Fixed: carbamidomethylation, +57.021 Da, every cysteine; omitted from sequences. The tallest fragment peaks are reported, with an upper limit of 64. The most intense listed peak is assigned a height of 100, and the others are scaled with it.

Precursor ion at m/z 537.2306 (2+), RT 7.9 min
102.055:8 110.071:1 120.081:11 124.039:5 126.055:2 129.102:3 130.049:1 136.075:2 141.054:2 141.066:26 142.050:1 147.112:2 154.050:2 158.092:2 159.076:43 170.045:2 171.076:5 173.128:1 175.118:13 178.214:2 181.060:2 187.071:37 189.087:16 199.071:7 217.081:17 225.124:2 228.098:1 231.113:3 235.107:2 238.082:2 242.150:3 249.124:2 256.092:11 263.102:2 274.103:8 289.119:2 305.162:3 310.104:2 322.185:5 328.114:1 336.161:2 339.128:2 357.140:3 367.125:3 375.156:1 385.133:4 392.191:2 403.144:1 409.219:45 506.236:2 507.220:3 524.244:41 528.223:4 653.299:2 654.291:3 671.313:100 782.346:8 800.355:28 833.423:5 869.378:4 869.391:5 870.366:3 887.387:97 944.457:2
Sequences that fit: {"GESEFDSFR": "99%"}
Intensity explained: 84% | Cleavages seen: 7 of 8 | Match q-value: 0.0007 | Measured neutral mass: 1072.447 Da
Peak identities: 102.055: immonium E | 120.081: immonium F | 158.092: y1-17 | 159.076: a2 | 175.118: y1 | 187.071: b2 | 189.087: internal-ES-28 | 199.071: internal-ES-18 | 217.081: internal-ES | 235.107: internal-SF | 256.092: b3-18 | 263.102: internal-FD | 274.103: b3 | 305.162: y2-17 | 322.185: y2 | 336.161: y5(2+) | 385.133: b4-18 | 392.191: y3-17 | 403.144: b4 | 409.219: y3 | 506.236: y4-18 | 507.220: y4-17 | 524.244: y4 | 528.223: p-18(2+) | 653.299: y5-18 | 654.291: y5-17 | 671.313: y5 | 782.346: y6-18 | 800.355: y6 | 869.378: y7-18 | 870.366: y7-17 | 887.387: y7

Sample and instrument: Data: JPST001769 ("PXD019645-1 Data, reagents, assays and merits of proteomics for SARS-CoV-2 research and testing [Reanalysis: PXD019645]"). enzyme=trypsin. Instrument for these spectra: Orbitrap Fusion Lumos.